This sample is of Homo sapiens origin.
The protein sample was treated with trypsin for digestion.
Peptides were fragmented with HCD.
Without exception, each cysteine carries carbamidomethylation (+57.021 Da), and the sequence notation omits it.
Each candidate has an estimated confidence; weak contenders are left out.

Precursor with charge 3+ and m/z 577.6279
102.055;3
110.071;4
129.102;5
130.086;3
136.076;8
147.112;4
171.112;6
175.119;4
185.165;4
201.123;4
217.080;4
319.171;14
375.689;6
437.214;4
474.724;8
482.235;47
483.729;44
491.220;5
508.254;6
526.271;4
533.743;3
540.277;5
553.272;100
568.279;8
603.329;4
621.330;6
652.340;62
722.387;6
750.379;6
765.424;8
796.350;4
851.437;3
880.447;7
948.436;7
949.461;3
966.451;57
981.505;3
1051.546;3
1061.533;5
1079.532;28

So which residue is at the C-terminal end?
Arginine, symbol R.

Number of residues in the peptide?
Length: 15 residues.

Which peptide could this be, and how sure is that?
1. [Acetyl]-KHEAIETDIVAYSGR, probability 0.99

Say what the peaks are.
y1 (175.119) | y3 (319.171) | y4 (482.235) | y5 (553.272) | y6 (652.340) | y7 (765.424) | y8 (880.447) | y9 (981.505) | b1 (171.112) | b3 (437.214) | b4 (508.254) | b5 (621.330) | b6 (750.379) | b6^2 (375.689) | b8 (966.451) | b8^2 (483.729) | b9 (1079.532) | b4-NH3 (491.220) | b5-H2O (603.329) | b8-H2O (948.436) | b8-H2O^2 (474.724) | b9-H2O (1061.533) | a9 (1051.546) | internal-TD (217.080) | imm. E (102.055) | imm. H (110.071) | imm. Y (136.076)

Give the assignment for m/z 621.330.
The peak at m/z 621.330 is assigned to b5, which represents the first 5 residues (KHEAI), charge 1+.

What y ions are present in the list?
y1, y3, y4, y5, y6, y7, y8 and y9.

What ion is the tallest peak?
m/z 553.272 is y5: the last 5 residues (AYSGR), charge 1+.

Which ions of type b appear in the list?
b1, b3, b4, b5, b6, b8 and b9.